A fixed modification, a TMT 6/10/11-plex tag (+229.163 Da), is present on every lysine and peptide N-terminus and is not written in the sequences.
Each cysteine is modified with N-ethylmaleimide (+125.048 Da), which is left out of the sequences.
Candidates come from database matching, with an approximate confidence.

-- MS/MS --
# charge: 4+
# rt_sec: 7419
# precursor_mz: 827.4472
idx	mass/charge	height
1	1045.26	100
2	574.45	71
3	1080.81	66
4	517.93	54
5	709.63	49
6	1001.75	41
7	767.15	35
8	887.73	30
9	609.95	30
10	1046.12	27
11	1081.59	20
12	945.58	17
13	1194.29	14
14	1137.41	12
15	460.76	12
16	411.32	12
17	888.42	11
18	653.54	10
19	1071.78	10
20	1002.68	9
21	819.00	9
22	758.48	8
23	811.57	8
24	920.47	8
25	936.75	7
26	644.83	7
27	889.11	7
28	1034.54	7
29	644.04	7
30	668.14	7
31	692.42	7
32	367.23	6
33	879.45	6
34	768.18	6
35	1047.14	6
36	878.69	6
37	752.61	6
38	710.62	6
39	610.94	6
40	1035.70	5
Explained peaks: 709.63 (y13^2+) | 767.15 (y14^2+) | 887.73 (y16^2+) | 1001.75 (y17^2+) | 668.14 (y17^3+) | 1045.26 (y18^2+) | 1080.81 (y19^2+) | 1137.41 (y20^2+) | 1194.29 (y21^2+) | 367.23 (b1) | 692.42 (b4) | 411.32 (b5^2+) | 920.47 (b6) | 460.76 (b6^2+) | 1034.54 (b7) | 517.93 (b7^2+) | 574.45 (b8^2+) | 609.95 (b9^2+) | 653.54 (b10^2+) | 888.42 (b13^2+) | 945.58 (b14^2+) | 1071.78 (y19-H2O^2+) | 1035.70 (b7 M+1)
Possible peptides:
1) HPLDEVNLASCQLDPAGLHTLMPVLLR [90%]
Modified residues: only the fixed ones
Elemental formula: C144[13C]4H241N38[15N]O42S2
Backbone bonds with an ion: 11 of 26
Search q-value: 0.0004
Protein: NLR family member X1 (Nlrx1, Q3TL44)
Observed mass: 3305.760 Da
Order not shown by the fragments: P2-D4, Q12-L13, P15-R27

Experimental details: The analysed material came from Mus musculus. Enzyme: trypsin. MS/MS on LTQ Orbitrap Velos, fragmentation by CID. The fragment scans are low resolution (about ±0.5 m/z).